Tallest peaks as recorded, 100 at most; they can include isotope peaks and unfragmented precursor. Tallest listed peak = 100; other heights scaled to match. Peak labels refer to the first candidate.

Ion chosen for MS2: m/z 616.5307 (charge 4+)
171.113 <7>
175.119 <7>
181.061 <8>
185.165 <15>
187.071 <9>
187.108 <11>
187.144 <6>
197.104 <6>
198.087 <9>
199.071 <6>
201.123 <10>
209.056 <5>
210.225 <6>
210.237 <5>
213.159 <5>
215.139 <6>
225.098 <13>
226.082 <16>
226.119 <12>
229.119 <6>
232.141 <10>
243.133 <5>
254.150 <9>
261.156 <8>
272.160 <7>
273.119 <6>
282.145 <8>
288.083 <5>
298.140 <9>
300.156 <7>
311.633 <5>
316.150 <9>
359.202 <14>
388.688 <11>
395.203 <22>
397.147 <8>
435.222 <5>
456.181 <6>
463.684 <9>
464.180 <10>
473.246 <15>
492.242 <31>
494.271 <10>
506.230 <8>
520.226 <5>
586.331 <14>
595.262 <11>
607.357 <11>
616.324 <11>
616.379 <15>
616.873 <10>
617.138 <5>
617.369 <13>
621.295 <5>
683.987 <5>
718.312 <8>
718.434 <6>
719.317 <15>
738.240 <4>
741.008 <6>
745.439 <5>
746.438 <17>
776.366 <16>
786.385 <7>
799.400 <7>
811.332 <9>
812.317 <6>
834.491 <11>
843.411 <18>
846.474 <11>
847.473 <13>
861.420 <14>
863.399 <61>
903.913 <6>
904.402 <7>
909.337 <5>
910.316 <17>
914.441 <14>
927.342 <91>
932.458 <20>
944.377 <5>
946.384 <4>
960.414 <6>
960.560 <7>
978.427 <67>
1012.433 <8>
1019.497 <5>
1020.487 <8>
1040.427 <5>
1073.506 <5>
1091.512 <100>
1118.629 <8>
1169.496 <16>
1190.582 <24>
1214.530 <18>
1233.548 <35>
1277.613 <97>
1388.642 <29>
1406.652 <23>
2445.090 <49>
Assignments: y2 261.156, y4 435.222, y5 492.242, y7 776.366, y7^2 388.688, y8 863.399, y9 978.427, y10 1091.512, y11 1190.582, y12 1277.613, y13 1406.652, y17^2 903.913, y21^3 741.008, b9 944.377, y6-H2O 621.295, y9-H2O 960.414, y10-H2O 1073.506, y13-H2O 1388.642, b2-H2O 225.098, b2-NH3 226.082, b4-H2O 397.147, b8-H2O 811.332, b8-NH3 812.317, b9-NH3 927.342, b9-H2O^2 463.684, b9-NH3^2 464.180, b10-NH3 1040.427, b10-H2O^2 520.226, int(VL-CO) 185.165, int(SV) 187.108, int(DI-CO) 201.123, int(VL) 213.159, int(IE-CO) 215.139, int(DI) 229.119, int(IE) 243.133, int(GDD) 288.083, int(ESV-H2O) 298.140, int(ESV) 316.150
Candidate peptides:
1. QNGDNKGDDIESVLDSHFGSSNK (confident, 99%)
Formula: C100H155N31O42 | Precursor error: -0.4 ppm | Protein: CARDB domain-containing protein (NVIE_028570, A0A060HUM0) | Residues: 568-590 | Stretches of unproven order: Q1-N2, G3-K6, G7-D9, H17-F18, N22-K23

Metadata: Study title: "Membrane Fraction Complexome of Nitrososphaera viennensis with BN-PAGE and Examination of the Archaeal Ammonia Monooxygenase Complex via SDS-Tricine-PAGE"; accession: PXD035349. The sample under study is from Nitrososphaera viennensis EN76. The sample: strain: EN76; material: membrane fraction; medium: freshwater medium with ammonium chloride and pyruvate; setting: continuous bioreactor culture; extract: n-dodecyl-beta-D-maltoside solubilised membrane proteins, gel bands. Protease used: trypsin. Instrument for these spectra: Q Exactive HF. Where isotope peaks gave a fragment's charge, it was converted to its singly charged m/z.